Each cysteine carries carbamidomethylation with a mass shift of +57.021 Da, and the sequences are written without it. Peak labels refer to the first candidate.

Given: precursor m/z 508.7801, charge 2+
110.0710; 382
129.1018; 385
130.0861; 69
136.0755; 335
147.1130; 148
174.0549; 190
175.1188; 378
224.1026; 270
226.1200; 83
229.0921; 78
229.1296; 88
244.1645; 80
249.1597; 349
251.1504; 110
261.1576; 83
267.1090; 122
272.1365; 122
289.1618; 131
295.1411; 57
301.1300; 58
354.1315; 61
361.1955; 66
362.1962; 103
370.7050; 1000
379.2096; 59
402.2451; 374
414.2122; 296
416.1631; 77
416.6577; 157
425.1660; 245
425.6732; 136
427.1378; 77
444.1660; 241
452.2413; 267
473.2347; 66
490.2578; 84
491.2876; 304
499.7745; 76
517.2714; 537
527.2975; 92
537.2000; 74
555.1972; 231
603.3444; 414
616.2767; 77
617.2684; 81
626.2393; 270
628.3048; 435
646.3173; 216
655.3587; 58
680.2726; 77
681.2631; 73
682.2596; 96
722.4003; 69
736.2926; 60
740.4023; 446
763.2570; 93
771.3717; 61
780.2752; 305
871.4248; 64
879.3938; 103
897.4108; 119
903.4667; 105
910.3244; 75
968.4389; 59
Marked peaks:
147.11,y1
261.16,y2
362.20,y3
490.26,y4
603.34,y5
740.40,y6
370.71,y6++
903.47,y7
452.24,y7++
414.21,b3
527.30,b4
655.36,b5
129.10,y1-H2O
130.09,y1-NH3
473.23,y4-NH3
722.40,y6-H2O
249.16,a2
499.77,precursor-H2O++
379.21,internal HLQ
110.07,Imm-H
136.08,Imm-Y
Best match: LYHLQTNK
Confidence: firm, 99%
Elemental formula: C46H73N13O13
Precursor error: +0.6 ppm
Backbone bonds with an ion: 7 of 7
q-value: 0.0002
Measured neutral mass: 1015.546 Da
Stretches of unproven order: none

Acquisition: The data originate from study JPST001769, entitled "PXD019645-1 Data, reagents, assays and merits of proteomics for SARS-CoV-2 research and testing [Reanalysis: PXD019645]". The peptides result from digestion with trypsin. Measured on Orbitrap Fusion Lumos.